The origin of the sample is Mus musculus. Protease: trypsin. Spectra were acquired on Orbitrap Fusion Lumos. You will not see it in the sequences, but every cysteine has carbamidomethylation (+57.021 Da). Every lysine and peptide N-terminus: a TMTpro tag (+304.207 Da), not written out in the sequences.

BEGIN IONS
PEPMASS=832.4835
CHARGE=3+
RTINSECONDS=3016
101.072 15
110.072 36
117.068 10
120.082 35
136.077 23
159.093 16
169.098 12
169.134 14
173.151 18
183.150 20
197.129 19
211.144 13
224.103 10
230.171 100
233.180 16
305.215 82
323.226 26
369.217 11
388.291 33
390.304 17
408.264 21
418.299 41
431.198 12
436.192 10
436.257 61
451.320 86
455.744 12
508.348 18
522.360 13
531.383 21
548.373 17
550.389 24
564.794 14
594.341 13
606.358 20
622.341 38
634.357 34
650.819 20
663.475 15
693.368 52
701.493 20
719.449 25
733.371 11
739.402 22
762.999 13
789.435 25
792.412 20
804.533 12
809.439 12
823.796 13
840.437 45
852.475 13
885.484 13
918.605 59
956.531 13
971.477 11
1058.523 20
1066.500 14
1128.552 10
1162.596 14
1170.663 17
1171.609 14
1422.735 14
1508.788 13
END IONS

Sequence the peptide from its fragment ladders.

Precursor m/z 832.4835, charge 3+, neutral mass 2494.429 Da.

y series read C-terminus first; origin at water plus a proton (19.018):
y1 451.320: +432.302 = K(+304.21)
y2 550.389: +99.069 = V
y3 663.475: +113.086 = L/I
y? 918.605: +255.130 = an unassigned stretch
Subtracting the last y ion from MH+: 1576.83 = an unassigned stretch

Take a proton (1.007) as the start and read the b series from the N-terminus:
b1 436.257: +435.250 = M with the terminal +304.21
b2 622.341: +186.084 = W
b3 693.368: +71.027 = A
b4 840.437: +147.069 = F
b5 971.477: +131.040 = M
b6 1058.523: +87.046 = S

b 1058.523 plus y 918.605 differs from the neutral mass plus two protons by 519.32 = maybe K(+304.21) + S; order not shown

Combined: MWAFMS<519.32><255.130>LVK. These steps give only the mass of each gap. Read L as L or I.

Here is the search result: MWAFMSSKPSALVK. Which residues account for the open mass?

The gap of 519.32 is SK(tmtpro), calculated 519.334.
The gap of 255.130 is PSA, calculated 255.122.
Total: 2494.426 Da calculated, 2494.429 Da from the precursor.

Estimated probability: 0.99
Peak identities: 120.082 = Imm-F | 159.093 = Imm-W | 305.215 = whole tag | 369.217 = internal-PSAL | 408.264 = a1 | 436.257 = b1 | 451.320 = y1 | 550.389 = y2 | 594.341 = a2 | 622.341 = b2 | 663.475 = y3 | 693.368 = b3 | 789.435 = b8(2+) | 840.437 = b4 | 918.605 = y6 | 971.477 = b5 | 1058.523 = b6